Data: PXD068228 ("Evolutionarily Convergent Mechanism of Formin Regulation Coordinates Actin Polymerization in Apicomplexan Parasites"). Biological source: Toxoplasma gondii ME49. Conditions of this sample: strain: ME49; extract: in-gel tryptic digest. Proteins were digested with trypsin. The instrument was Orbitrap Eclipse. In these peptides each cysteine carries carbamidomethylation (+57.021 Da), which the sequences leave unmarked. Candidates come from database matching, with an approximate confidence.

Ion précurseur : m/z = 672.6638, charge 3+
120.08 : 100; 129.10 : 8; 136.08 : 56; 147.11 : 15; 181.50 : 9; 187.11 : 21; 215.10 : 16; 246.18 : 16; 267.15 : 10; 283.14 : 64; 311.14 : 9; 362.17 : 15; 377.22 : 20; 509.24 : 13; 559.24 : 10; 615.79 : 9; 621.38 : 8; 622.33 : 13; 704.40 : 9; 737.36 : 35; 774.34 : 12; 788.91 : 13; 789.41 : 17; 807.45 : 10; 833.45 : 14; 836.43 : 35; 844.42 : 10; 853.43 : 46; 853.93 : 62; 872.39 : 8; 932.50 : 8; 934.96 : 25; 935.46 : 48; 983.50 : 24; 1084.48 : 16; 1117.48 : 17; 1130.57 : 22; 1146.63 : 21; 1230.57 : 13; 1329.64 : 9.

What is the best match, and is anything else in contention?
1. FYEERFPDVEDLVMVK (prob. 99%)

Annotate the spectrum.
| m/z | ion |
|---|---|
| 120.08 | Imm-F |
| 129.10 | y1-H2O |
| 136.08 | Imm-Y |
| 147.11 | y1 |
| 187.11 | internal DV-CO |
| 215.10 | internal DV |
| 246.18 | y2 |
| 283.14 | a2 |
| 311.14 | b2 |
| 377.22 | y3 |
| 704.40 | y6 |
| 788.91 | y13^2 |
| 789.41 | y13^2 iso1 |
| 833.45 | y7 |
| 844.42 | y14-H2O^2 |
| 853.43 | y14^2 |
| 853.93 | y14^2 iso1 |
| 872.39 | b6 |
| 934.96 | y15^2 |
| 935.46 | y15^2 iso1 |
| 1084.48 | b8 |

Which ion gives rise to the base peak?
m/z 120.08 is due to Imm-F, that is, the immonium ion of phenylalanine.

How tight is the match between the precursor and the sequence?
With a calculated m/z of 672.6643, the error comes to -0.7 ppm.